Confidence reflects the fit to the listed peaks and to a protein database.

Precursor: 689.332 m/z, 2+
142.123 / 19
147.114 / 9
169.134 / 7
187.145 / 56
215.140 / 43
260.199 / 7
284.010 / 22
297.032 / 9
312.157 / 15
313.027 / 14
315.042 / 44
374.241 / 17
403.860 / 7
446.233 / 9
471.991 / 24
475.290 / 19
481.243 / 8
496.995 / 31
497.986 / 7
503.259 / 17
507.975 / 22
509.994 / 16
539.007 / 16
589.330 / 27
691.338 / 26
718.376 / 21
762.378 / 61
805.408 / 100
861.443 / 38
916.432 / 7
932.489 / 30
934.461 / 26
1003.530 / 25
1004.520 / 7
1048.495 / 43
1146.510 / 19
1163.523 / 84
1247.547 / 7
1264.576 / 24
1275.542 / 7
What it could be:
1. LTDNESENTNLK	very high
Mods: none | Molecular formula: C55H92N16O25 | Monoisotopic mass: 1376.6420 Da | Matched intensity: 51% | Cleavages seen: 11 of 11 | Protein match: Protein BCAP (ODF2L, Q9ULJ1) | Position in protein: 137-148
What each peak is:
147.114,y1
187.145,a2
215.140,b2
260.199,y2
312.157,b3-H2O
374.241,y3
475.290,y4
589.330,y5
718.376,y6
805.408,y7
934.461,y8
1048.495,y9
1163.523,y10
1247.547,y11-NH3
1264.576,y11

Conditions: The sample was obtained from Homo sapiens. Method used for fragmentation: HCD.